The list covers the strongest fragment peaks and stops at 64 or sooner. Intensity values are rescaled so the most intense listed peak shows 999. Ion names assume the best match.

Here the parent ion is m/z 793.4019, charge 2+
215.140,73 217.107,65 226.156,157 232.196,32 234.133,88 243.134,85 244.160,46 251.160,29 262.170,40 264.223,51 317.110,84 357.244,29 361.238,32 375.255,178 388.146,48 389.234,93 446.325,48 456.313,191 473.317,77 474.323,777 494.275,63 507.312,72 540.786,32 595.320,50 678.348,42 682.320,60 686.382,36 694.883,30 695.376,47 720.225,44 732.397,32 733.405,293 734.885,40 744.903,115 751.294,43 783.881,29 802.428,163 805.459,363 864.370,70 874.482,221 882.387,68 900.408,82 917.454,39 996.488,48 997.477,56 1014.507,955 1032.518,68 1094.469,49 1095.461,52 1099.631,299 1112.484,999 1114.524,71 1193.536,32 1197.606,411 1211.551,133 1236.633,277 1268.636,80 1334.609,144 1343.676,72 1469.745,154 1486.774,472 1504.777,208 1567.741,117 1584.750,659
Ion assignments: 264.223 = y2 +LK(+4.03); 507.312 = y4 +NE; 733.405 = y6 +PE; 900.408 = y7 +S(+79.97); 1112.484 = y9 +PD; 1211.551 = y10 +V; 1343.676 = y11 +K(+4.03); 243.134 = b2 +LE; 375.255 = b3 +K(+4.03); 474.323 = b4 +V; 1193.536 = b10; 802.428 = y7-H3PO4; 882.387 = y7-H2O; 917.454 = y8-H3PO4; 1014.507 = y9-H3PO4; 1094.469 = y9-H2O; 1095.461 = y9-NH3; 357.244 = b3-H2O; 456.313 = b4-H2O; 215.140 = a2; 446.325 = a4; 232.196 = int(K(+4.03)V); 244.160 = int(EK(+4.03)-H2O); 262.170 = int(EK(+4.03)); 361.238 = int(EK(+4.03)V); 720.225 = int(PDS(+79.97)PEN)
Match: LEK(+4.03)VPDS(+79.97)PENELK(+4.03)
Assignment confidence: almost certain
Precursor mass error: +0.3 ppm
Intensity explained: 48%
Backbone bonds with an ion: 8 of 12
Species: Homo sapiens

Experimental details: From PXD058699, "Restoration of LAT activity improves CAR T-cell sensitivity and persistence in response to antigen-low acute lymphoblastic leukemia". Organism(s): Homo sapiens. Proteins were subjected to digestion with trypsin. The instrument used was Q Exactive HF-X. Processing: isotope clusters collapsed and converted to charge 1; other peaks left as measured.